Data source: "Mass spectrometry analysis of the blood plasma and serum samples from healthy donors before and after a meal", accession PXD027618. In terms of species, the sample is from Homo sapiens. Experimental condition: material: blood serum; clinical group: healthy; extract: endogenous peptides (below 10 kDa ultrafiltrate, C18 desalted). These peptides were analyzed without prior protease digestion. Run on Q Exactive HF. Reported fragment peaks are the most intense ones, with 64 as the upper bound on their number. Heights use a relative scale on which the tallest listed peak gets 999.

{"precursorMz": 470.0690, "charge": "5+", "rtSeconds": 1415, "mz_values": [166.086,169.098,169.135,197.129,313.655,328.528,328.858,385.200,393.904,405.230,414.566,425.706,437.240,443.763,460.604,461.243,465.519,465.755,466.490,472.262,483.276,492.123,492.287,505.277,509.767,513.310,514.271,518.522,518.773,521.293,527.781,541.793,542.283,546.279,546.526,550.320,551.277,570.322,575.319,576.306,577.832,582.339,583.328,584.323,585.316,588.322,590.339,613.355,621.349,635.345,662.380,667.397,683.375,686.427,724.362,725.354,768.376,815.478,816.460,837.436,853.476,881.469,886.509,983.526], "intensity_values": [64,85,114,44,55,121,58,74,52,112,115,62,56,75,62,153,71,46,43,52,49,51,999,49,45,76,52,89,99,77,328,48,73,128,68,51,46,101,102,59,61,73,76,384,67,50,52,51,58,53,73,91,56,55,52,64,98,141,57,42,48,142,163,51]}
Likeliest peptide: SAKPTKPAASDLPVPAEGVRNIK (very likely)
Mods: none
Theoretical neutral mass: 2345.3067 Da
Error: +0.8 ppm
Intensity explained: 49%
Bonds covered: 8 of 22
Species: Homo sapiens
Precursor neutral mass: 2345.309 Da
Fragment matches: 686.427 (y6); 815.478 (y7); 886.509 (y8); 443.763 (y8²⁺); 492.287 (y9²⁺); 328.528 (y9³⁺); 590.339 (y11²⁺); 393.904 (y11³⁺); 621.349 (y18³⁺); 613.355 (b6); 527.781 (b11²⁺); 584.323 (b12²⁺); 513.310 (y4-NH3); 483.276 (y9-H2O²⁺); 518.773 (b11-H2O²⁺); 575.319 (b12-H2O²⁺); 169.098 (internal PA); 169.135 (internal PV-CO); 197.129 (internal PV)